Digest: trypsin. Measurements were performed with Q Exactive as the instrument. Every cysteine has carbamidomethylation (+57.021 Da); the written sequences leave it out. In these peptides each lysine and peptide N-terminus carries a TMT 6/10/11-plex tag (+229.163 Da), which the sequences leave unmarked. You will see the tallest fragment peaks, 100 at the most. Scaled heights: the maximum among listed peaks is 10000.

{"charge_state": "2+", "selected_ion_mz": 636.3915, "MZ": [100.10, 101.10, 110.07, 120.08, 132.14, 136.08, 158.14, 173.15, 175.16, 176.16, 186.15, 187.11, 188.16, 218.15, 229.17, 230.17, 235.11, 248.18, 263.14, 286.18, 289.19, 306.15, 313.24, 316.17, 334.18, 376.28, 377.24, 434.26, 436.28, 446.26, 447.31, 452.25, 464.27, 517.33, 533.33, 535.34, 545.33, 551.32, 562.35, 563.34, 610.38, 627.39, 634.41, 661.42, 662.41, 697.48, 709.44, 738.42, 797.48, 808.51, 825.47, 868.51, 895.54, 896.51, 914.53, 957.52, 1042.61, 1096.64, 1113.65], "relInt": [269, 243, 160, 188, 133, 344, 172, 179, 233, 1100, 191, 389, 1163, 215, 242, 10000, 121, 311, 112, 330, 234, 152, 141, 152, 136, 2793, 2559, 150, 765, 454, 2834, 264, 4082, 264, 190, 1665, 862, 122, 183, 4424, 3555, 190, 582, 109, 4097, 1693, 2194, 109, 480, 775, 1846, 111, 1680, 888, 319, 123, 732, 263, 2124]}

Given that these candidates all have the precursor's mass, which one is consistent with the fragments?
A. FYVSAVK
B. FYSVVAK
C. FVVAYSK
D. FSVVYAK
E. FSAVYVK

D, peptide FSVVYAK. How many b and y ions does each candidate match? 4 for A, 6 for B, 4 for C, 12 for D and 6 for E.

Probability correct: 0.99
What each peak is: 120.08 -> imm F, 136.08 -> imm Y, 187.11 -> internal SV, 230.17 -> intact tag, 235.11 -> internal YA, 263.14 -> internal VY, 286.18 -> internal SVV, 334.18 -> internal VYA, 376.28 -> y1, 377.24 -> b1, 436.28 -> a2, 446.26 -> b2-H2O, 447.31 -> y2, 464.27 -> b2, 535.34 -> a3, 545.33 -> b3-H2O, 563.34 -> b3, 610.38 -> y3, 627.39 -> precursor-H2O²⁺, 634.41 -> a4, 662.41 -> b4, 709.44 -> y4, 797.48 -> a5, 808.51 -> y5, 825.47 -> b5, 868.51 -> a6, 895.54 -> y6, 896.51 -> b6